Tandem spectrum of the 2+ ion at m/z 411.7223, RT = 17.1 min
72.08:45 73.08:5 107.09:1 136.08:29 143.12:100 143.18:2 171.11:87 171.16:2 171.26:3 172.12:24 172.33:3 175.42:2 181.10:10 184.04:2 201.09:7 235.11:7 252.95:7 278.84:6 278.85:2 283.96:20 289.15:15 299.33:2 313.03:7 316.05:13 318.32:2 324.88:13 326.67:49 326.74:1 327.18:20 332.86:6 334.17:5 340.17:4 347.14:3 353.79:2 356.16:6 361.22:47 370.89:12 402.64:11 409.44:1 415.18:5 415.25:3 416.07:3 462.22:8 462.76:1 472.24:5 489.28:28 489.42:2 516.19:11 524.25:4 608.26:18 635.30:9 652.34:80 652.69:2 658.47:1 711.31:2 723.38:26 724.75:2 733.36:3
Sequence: VAYQSVR
ID confidence: 70%
Close rivals: anything else (30%)
Precursor neutral mass: 821.430 Da
Annotation: 72.08 is imm. V | 136.08 is imm. Y | 143.12 is a2 | 171.11 is b2 | 235.11 is int AY | 326.67 is y5^2+ | 334.17 is b3 | 361.22 is y3 | 489.28 is y4 | 652.34 is y5 | 723.38 is y6

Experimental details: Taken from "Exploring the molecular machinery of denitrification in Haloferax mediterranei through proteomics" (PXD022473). Sample: Haloferax mediterranei ATCC 33500. The study characterises the membrane proteome of the haloarchaeon Haloferax mediterranei grown anaerobically with nitrate (denitrifying conditions). Membranes were solubilised with Triton X-100 into micelles, which were enriched for denitrification enzymes by two anion-exchange chromatography steps, and the crude extract and eluates were analysed by LC-MS/MS. Sample conditions: strain: R-4 (ATCC 33500); material: membrane fraction (detergent micelles); genotype: wild type; treatment: anaerobic with 50 mM nitrate (denitrifying); time: 6 days anaerobic incubation; medium: 20% salt water with 0.5% yeast extract; extract: Triton X-100 solubilised membrane proteins; method: reversed-phase peptide LC, positive ESI QTOF, Auto MS/MS. The digestion used trypsin. Ion dissociation was performed by CID.